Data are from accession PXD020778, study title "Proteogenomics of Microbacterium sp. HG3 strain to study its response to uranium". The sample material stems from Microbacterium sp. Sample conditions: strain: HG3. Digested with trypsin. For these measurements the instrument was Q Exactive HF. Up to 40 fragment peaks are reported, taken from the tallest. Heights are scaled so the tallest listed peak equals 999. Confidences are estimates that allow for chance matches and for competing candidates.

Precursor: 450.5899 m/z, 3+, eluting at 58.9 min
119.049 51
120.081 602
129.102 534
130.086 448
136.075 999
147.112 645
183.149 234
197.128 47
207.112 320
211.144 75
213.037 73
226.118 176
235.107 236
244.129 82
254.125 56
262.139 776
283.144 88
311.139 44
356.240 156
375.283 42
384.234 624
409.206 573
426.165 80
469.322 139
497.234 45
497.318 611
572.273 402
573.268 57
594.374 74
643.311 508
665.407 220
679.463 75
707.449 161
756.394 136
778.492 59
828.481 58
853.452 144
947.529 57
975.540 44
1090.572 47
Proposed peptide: INRLPLAYFDK
Probability correct: 0.99
Runners-up: n/a
PTMs: none
Chemical formula: C64H100N16O16
Share of listed intensity explained: 90%
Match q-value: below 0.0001
Order not fixed by the main ion series: I1-R3
Peaks accounted for: 147.112 -> y1; 262.139 -> y2; 409.206 -> y3; 572.273 -> y4; 643.311 -> y5; 756.394 -> y6; 853.452 -> y7; 384.234 -> b3; 497.318 -> b4; 594.374 -> b5; 707.449 -> b6; 778.492 -> b7; 129.102 -> y1-H2O; 130.086 -> y1-NH3; 244.129 -> y2-H2O; 356.240 -> a3; 469.322 -> a4; 679.463 -> a6; 183.149 -> int(LP-CO); 207.112 -> int(AY-CO); 211.144 -> int(LP); 235.107 -> int(AY); 283.144 -> int(YF-CO); 311.139 -> int(YF); 426.165 -> int(YFD); 120.081 -> immonium F; 136.075 -> immonium Y